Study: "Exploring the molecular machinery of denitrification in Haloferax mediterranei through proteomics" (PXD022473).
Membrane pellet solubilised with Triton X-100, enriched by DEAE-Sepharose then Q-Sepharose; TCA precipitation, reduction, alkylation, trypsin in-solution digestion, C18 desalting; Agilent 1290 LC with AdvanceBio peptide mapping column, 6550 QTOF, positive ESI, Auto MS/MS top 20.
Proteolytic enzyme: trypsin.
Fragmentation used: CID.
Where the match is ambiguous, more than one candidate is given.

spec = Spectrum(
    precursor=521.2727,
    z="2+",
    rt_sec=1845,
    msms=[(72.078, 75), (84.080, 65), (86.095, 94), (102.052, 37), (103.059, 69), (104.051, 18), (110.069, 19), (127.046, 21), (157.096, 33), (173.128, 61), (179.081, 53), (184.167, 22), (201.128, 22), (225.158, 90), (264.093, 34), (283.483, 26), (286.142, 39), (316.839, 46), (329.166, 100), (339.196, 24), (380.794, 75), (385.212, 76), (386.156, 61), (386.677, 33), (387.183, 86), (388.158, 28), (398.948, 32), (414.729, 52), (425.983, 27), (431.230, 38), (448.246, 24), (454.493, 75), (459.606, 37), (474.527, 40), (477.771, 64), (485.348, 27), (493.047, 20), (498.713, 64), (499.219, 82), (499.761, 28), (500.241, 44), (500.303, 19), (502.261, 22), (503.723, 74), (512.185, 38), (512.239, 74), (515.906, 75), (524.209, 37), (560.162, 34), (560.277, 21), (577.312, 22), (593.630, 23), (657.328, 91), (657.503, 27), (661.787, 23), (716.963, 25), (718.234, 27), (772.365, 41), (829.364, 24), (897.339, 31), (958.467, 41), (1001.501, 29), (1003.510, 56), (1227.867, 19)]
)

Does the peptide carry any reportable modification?
No.

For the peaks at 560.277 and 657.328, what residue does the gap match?
With a residue mass of 97.053, proline (P) matches the gap of 97.051.

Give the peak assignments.
y4 431.23
y5 560.28
y6 657.33
y6++ 329.17
y7 772.37
y7++ 386.68
b2 157.10
b4 385.21
imm V 72.08
imm L/I 86.10

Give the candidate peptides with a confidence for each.
VGLDPEAANR
Confidence: 0.99

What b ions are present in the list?
b2 and b4.

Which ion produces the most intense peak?
The annotation at m/z 329.166 is y6++, which stands for the last 6 residues (PEAANR), charge 2+.